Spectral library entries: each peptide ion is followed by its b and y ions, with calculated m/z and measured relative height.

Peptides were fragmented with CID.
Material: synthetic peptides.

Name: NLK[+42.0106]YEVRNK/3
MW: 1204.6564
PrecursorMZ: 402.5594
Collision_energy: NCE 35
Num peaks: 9
199.624 17 b(3)^2
228.134 7 b(2)
258.666 7 y(4)^2
323.188 1 y(5)^2
404.719 3 y(6)^2
489.772 100 y(7)^2
516.325 3 y(4)
546.314 12 y(8)^2
690.346 1 b(5)

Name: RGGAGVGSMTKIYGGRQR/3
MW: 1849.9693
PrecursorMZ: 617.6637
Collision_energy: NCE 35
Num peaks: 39
175.119 2 y(1)
230.143 4 y(3)^2
249.643 1 b(6)^2
271.151 2 b(3)
287.164 2 y(5)^2
303.178 5 y(2)
321.670 1 b(8)^2
342.188 1 b(4)
368.696 3 y(6)^2
399.210 3 b(5)
425.238 7 y(7)^2
437.714 2 b(10)^2
459.279 2 y(3)
489.286 10 y(8)^2
498.278 7 b(6)
501.761 2 b(11)^2
516.300 4 y(4)
539.809 8 y(9)^2
555.300 9 b(7)
558.303 31 b(12)^2
573.322 17 y(5)
639.835 3 b(13)^2
642.332 15 b(8)
648.846 2 y(11)^2
668.346 3 b(14)^2
677.356 15 y(12)^2
726.891 3 y(13)^2
736.385 27 y(6)
755.401 8 y(14)^2
773.372 19 b(9)
774.907 20 b(16)^2
790.920 7 y(15)^2
819.431 13 y(16)^2
838.936 52 b(17)^2
847.941 100 y(17)^2
849.469 44 y(7)
874.420 30 b(10)
977.564 2 y(8)
1002.515 11 b(11)

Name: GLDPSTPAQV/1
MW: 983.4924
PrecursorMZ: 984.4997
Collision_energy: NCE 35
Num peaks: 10
317.182 1 y(3)
383.193 2 b(4)
414.235 100 y(4)
515.282 12 y(5)
571.272 17 b(6)
668.325 2 b(7)
699.367 88 y(7)
739.362 20 b(8)
814.394 32 y(8)
867.421 66 b(9)

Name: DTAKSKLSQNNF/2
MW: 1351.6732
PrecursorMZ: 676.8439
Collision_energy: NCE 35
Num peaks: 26
217.082 2 b(2)
280.129 4 y(2)
288.119 2 b(3)
394.172 8 y(3)
416.214 7 b(4)
425.725 1 y(7)^2
469.241 2 y(8)^2
480.261 2 b(9)^2
503.246 10 b(5)
522.231 8 y(4)
533.288 23 y(9)^2
537.283 15 b(10)^2
568.807 30 y(10)^2
594.304 45 b(11)^2
609.263 17 y(5)
619.330 100 y(11)^2
631.341 17 b(6)
722.347 11 y(6)
744.425 27 b(7)
831.457 11 b(8)
850.442 15 y(7)
937.474 61 y(8)
959.516 17 b(9)
1065.569 11 y(9)
1073.559 9 b(10)
1136.606 4 y(10)

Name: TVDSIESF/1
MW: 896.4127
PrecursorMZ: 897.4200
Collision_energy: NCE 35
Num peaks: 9
316.150 14 b(3)
382.161 7 y(3)
403.182 14 b(4)
495.245 9 y(4)
516.266 40 b(5)
582.277 14 y(5)
645.309 85 b(6)
697.304 36 y(6)
732.341 100 b(7)

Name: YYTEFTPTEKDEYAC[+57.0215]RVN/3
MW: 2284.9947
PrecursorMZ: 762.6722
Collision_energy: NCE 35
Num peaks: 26
327.134 7 b(2)
391.684 1 y(6)^2
428.182 3 b(3)
548.261 5 y(4)
557.224 2 b(4)
577.767 1 y(9)^2
619.298 7 y(5)
642.288 10 y(10)^2
688.306 2 b(11)^2
692.812 1 y(11)^2
704.293 3 b(5)
741.338 14 y(12)^2
782.361 6 y(6)
791.862 24 y(13)^2
805.340 3 b(6)
834.359 4 b(13)^2
865.396 29 y(14)^2
869.878 3 b(14)^2
911.404 2 y(7)
929.917 16 y(15)^2
949.893 1 b(15)^2
980.441 100 y(16)^2
1026.431 1 y(8)
1027.944 2 b(16)^2
1061.973 4 y(17)^2
1077.478 14 b(17)^2

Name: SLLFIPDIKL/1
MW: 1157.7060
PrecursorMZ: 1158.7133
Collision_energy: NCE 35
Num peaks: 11
373.281 11 y(3)
461.276 13 b(4)
574.360 18 b(5)
585.361 100 y(5)
671.413 1 b(6)
698.445 12 y(6)
786.440 22 b(7)
845.513 13 y(7)
899.524 23 b(8)
958.597 8 y(8)
1027.619 3 b(9)

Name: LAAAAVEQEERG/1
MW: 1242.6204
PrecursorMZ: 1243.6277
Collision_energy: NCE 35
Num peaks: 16
361.183 11 y(3)
398.240 4 b(5)
490.226 4 y(4)
497.308 9 b(6)
618.284 89 y(5)
626.351 7 b(7)
747.327 9 y(6)
754.409 10 b(8)
846.395 10 y(7)
883.452 14 b(9)
917.432 17 y(8)
988.469 20 y(9)
1012.495 7 b(10)
1059.506 29 y(10)
1130.544 11 y(11)
1168.596 100 b(11)

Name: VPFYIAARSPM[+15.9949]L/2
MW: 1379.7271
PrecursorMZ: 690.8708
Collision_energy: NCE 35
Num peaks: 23
279.137 4 y(2)
344.197 7 b(3)
345.684 2 y(6)^2
376.190 24 y(3)
437.744 2 y(8)^2
463.222 26 y(4)
503.279 3 b(9)^2
507.260 19 b(4)
519.276 2 y(9)^2
551.806 3 b(10)^2
592.810 37 y(10)^2
619.323 33 y(5)
620.344 44 b(5)
625.324 46 b(11)^2
641.337 67 y(11)^2
761.397 100 y(7)
762.419 42 b(7)
874.482 65 y(8)
918.520 47 b(8)
1005.552 37 b(9)
1037.545 36 y(9)
1184.613 21 y(10)
1281.666 1 y(11)